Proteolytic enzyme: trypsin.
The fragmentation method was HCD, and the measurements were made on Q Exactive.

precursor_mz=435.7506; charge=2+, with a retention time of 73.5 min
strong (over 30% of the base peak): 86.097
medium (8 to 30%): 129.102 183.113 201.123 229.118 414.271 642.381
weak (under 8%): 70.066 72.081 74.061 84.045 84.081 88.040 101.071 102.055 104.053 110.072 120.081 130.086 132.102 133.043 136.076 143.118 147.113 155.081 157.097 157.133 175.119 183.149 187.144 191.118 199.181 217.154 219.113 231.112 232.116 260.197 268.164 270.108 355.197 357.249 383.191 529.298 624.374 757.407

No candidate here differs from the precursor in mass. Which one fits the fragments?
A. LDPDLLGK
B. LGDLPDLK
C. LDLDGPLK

C
Per candidate, the matched b and y ions number 4 for A, 3 for B and 8 for C.

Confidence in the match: secure
Fragment annotation: 86.097 -> imm L/I; 201.123 -> a2; 414.271 -> y4; 129.102 -> y1-H2O; 229.118 -> b2; 642.381 -> y6; 147.113 -> y1; 757.407 -> y7; 70.066 -> imm P; 84.081 -> imm K-NH3; 529.298 -> y5; 130.086 -> y1-NH3; 357.249 -> y3; 155.081 -> internal-GP; 260.197 -> y2; 270.108 -> internal-DGP; 624.374 -> y6-H2O; 88.040 -> imm D; 268.164 -> internal-GPL; 383.191 -> internal-LDGP